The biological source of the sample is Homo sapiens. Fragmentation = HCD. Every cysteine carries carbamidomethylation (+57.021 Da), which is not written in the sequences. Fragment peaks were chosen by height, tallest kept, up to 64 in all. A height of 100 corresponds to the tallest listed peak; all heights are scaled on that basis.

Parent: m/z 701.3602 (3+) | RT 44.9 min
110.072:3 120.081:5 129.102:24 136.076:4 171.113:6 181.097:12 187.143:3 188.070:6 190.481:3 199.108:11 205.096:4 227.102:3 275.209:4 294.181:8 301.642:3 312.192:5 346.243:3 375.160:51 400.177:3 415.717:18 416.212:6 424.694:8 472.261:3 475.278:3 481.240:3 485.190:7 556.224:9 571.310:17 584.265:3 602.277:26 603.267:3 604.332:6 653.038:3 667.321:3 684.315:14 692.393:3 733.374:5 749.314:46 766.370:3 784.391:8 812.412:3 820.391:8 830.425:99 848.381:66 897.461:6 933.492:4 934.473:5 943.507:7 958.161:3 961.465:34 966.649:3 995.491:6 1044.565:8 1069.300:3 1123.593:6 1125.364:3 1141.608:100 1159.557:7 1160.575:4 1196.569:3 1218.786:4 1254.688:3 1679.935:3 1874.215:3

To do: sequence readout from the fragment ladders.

With a charge of 3+, the precursor at m/z 701.3602 amounts to 2101.059 Da as a neutral molecule.

For the y series, read from the C-terminus and start from water plus a proton (19.018):
y2 275.209: +256.191 = a mass that would fit K + K
y3 346.243: +71.034 = A
y5 604.332: +258.089 = a mass that would fit E + E
y6 733.374: +129.042 = E
y7 830.425: +97.051 = P
y8 943.507: +113.082 = L/I
y9 1044.565: +101.058 = T
y10 1141.608: +97.043 = P
y11 1254.688: +113.080 = L/I
Final y -> MH+: 847.38 = unidentified residues

Start at 1.007 (a proton) and follow the b series from the N-terminus:
b(n) 602.277: +601.270 = unidentified residues
b(n) 749.314: +147.037 = M(+15.99)
b(n) 848.381: +99.067 = V
b(n) 961.465: +113.084 = L/I
b(n) 1159.557: +198.092 = tentatively P + T, order unknown

So far the sequence reads [601.270]M[+15.9949]VLPTLPE[258.089]A[256.191], with masses in place of the unread parts. I and L are not distinguished.

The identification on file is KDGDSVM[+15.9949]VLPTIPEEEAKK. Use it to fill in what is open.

The gap of 601.270 is KDGDSV, calculated 601.271.
The gap of 258.089 is EE, calculated 258.085.
The gap of 256.191 is KK, calculated 256.190.
Whole peptide: calculated 2101.061 Da, measured 2101.059.

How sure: almost certain, 99%
Assignments:
ion	m/z
y(2)	275.209
y(3)	346.243
y(5)	604.332
y(6)	733.374
y(7)	830.425
y(7)(2+)	415.717
y(8)	943.507
y(8)(2+)	472.261
y(9)	1044.565
y(10)	1141.608
y(10)(2+)	571.310
y(11)	1254.688
b(6)	602.277
b(6)(2+)	301.642
b(7)	749.314
b(7)(2+)	375.160
b(8)	848.381
b(8)(2+)	424.694
b(9)	961.465
b(9)(2+)	481.240
b(11)	1159.557
y(1)-H2O	129.102
y(7)-H2O	812.412
y(10)-H2O	1123.593
b(2)-NH3	227.102
b(6)-H2O	584.265
a(8)	820.391
int(PT-CO)	171.113
int(PT-H2O)	181.097
int(PT)	199.108
int(LPT-H2O)	294.181
int(LPT)	312.192
int(PEEE)	485.190
int(PEEEA)	556.224
int(PEEEAK)	684.315